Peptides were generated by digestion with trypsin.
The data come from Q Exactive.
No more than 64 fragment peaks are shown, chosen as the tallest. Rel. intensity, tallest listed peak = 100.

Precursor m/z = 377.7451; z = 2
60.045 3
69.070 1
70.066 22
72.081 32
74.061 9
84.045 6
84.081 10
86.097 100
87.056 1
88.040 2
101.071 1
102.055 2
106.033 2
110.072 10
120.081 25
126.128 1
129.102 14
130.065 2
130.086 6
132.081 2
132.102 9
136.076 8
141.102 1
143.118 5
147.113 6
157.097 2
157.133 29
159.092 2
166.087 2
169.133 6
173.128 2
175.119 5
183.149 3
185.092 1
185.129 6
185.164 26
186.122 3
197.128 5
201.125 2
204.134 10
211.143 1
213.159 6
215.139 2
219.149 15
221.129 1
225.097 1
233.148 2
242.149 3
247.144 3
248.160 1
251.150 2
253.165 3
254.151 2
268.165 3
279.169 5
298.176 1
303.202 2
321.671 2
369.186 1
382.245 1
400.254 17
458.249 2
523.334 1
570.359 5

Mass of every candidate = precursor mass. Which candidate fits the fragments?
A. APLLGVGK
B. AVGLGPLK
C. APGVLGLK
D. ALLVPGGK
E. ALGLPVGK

It's E: ALGLPVGK. Series b and y, matched ions: 3 for A, 1 for B, 1 for C, 4 for D and 7 for E.

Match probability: 99%
Peak assignments: 147.113 (y1); 204.134 (y2); 303.202 (y3); 400.254 (y4); 570.359 (y6); 185.129 (b2); 242.149 (b3); 129.102 (y1-H2O); 130.086 (y1-NH3); 186.122 (y2-H2O); 382.245 (y4-H2O); 157.133 (a2); 157.097 (int. VG); 169.133 (int. PV-CO); 183.149 (int. LP-CO); 197.128 (int. PV); 211.143 (int. LP); 254.151 (int. PVG); 268.165 (int. GLP); 70.066 (imm. P); 72.081 (imm. V); 84.081 (imm. K-NH3); 86.097 (imm. L/I)